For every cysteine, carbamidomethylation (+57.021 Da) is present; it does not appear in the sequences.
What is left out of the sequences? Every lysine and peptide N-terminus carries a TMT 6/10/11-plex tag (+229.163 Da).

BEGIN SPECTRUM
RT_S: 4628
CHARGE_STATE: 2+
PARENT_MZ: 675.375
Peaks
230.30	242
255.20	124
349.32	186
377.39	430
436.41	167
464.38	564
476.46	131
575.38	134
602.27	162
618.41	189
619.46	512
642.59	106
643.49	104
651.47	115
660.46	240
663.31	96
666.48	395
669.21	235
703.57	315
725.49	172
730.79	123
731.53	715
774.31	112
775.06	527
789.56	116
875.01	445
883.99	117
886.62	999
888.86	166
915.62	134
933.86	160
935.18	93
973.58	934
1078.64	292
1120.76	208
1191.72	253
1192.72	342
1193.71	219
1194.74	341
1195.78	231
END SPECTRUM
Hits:
1. FSPGIPSYPR [0.99]
PTMs: only the fixed ones | Chemical formula: C61[13C]4H97N14[15N]O16 | Calculated mass: 1348.7342 Da | Backbone bonds with an ion: 7 of 9 | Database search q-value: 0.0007 | Protein: Coenzyme Q-binding protein COQ10 homolog B, mitochondrial (Coq10a, E9Q3H6) | Precursor neutral mass: 1348.735 Da | Stretches of unproven order: P6-S7, P9-R10
Annotated peaks: y2-17 at 255.20; a1 at 349.32; b1 at 377.39; a2 at 436.41; b2 at 464.38; b4 at 618.41; y5 at 619.46; precursor-18^2+ at 666.48; b5 at 731.53; y7 at 789.56; y8 at 886.62; b7 at 915.62; y9 at 973.58; b8 at 1078.64

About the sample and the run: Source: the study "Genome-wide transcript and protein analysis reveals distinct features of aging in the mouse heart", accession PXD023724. The analysed material came from Mus musculus. Experimental condition: strain: Diversity Outbred; material: heart; mixed in run: 10 mice of ages 6, 12 and 18 months, both sexes. Digestion was done with trypsin. The mass spectrometer used was Orbitrap Fusion, with CID as the fragmentation method. Fragment tolerance: 0.5 m/z.